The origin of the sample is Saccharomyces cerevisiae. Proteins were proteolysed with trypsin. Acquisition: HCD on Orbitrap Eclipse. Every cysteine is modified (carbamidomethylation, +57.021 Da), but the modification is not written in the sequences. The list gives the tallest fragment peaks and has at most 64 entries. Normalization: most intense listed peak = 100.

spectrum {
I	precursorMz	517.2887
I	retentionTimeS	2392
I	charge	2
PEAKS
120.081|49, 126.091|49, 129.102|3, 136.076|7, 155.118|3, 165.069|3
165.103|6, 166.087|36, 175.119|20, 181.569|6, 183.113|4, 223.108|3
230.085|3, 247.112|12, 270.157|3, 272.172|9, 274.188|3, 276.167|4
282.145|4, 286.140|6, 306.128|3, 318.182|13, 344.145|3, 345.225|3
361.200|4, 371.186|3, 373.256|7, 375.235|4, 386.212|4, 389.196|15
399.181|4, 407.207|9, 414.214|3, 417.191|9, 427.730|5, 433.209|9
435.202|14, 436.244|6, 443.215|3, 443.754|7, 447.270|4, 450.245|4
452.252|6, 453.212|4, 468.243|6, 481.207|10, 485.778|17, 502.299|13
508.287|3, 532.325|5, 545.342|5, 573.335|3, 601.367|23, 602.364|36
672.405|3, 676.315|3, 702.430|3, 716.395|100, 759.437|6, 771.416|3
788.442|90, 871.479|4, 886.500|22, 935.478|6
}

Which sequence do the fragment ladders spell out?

For precursor m/z 517.2887 and charge 2+: neutral mass 1032.563 Da.

With water plus a proton (19.018) as the starting point, the y ladder from the C-terminus reads:
y1 175.119: +156.101 = R
y2 274.188: +99.069 = V
y3 373.256: +99.068 = V
y4 502.299: +129.043 = E
y5 601.367: +99.068 = V
y6 716.395: +115.028 = D
y(n) 886.500: +170.105 = a gap that fits A + V, or G + L/I (order open)
Remaining mass between the last y ion and MH+: 147.07 = F

The b series goes from the N-terminus, and its starting value is a proton (1.007):
b(n) 318.182: +317.175 = residues not identified by this step
b(n) 433.209: +115.027 = D

These singly charged ions give only part of the sequence: F[170.105 Da]DVEVVR.

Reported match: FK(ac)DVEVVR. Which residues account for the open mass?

K(ac) weighs 170.106, for the gap of 170.105.
Its calculated mass is 1032.560 Da, and the precursor gives 1032.563.

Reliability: almost certain
Fragment annotation:
immonium F: 120.08
immonium K(ac)-NH3: 126.09
y1: 175.12
y2: 274.19
b2: 318.18
internal DVE: 344.15
y3: 373.26
b3: 433.21
internal DVEV: 443.22
y7^2: 443.75
y4: 502.30
prec-H2O^2: 508.29
y5: 601.37
y6: 716.40
y7: 886.50